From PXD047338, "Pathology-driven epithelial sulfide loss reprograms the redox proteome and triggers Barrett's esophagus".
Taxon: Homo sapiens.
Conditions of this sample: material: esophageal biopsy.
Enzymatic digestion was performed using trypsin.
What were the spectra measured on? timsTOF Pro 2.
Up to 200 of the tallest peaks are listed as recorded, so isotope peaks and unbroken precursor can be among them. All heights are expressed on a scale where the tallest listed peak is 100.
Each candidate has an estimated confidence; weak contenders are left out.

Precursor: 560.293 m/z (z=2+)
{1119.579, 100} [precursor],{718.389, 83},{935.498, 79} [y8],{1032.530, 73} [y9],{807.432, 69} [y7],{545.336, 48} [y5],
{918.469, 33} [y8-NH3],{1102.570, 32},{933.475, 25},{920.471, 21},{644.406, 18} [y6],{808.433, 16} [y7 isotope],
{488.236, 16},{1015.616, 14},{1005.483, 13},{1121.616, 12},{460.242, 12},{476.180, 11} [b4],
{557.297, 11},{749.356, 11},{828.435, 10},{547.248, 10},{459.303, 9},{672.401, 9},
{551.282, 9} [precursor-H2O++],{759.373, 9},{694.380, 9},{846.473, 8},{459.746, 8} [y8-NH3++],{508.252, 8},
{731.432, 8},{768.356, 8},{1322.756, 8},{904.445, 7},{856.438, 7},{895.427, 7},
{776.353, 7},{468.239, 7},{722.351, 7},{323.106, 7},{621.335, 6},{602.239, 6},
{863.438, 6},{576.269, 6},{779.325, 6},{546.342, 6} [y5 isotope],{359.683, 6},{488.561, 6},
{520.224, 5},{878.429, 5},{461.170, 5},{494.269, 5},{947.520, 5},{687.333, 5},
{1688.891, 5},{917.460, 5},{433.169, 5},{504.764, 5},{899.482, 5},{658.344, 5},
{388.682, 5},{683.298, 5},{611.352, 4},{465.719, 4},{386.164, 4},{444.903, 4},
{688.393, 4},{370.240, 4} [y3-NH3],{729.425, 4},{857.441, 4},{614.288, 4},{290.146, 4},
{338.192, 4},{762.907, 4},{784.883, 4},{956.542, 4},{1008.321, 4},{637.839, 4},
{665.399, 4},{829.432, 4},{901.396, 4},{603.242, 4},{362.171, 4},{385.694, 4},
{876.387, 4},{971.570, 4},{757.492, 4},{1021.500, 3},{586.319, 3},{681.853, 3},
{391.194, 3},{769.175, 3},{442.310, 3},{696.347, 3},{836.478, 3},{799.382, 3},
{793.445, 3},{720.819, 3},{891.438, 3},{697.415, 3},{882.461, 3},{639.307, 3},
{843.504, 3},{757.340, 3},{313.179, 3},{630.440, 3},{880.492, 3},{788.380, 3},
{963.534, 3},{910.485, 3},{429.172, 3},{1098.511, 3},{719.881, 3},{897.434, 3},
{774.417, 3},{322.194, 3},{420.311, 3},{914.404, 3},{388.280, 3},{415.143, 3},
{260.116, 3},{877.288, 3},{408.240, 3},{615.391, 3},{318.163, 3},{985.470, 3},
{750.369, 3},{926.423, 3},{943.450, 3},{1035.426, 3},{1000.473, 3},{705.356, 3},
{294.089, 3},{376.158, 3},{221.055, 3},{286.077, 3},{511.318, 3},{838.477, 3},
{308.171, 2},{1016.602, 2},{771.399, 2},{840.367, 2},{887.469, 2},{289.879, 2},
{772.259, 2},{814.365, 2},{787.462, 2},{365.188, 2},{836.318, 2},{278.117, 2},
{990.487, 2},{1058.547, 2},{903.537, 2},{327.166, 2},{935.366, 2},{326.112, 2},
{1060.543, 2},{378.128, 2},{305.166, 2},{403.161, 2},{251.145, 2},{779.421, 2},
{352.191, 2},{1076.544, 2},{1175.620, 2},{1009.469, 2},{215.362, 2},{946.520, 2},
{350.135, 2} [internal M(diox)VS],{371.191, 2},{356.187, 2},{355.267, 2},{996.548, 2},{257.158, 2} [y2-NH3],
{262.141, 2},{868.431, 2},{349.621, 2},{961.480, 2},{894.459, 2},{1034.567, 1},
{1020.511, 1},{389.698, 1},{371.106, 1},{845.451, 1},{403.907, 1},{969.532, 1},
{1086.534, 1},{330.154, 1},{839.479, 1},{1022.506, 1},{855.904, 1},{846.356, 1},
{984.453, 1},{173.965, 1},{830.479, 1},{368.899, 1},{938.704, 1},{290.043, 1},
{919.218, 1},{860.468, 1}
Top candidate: SPQM(diox)VSAIVR 0.90
PTMs: dioxidation on M4 | Elemental formula: C46H82N14O16S | Calculated monoisotopic mass: 1118.5754 Da | Intensity explained: 36% | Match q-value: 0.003 | From protein: Catenin beta-1 (CTNNB1, P35222) | Position in protein: 191-200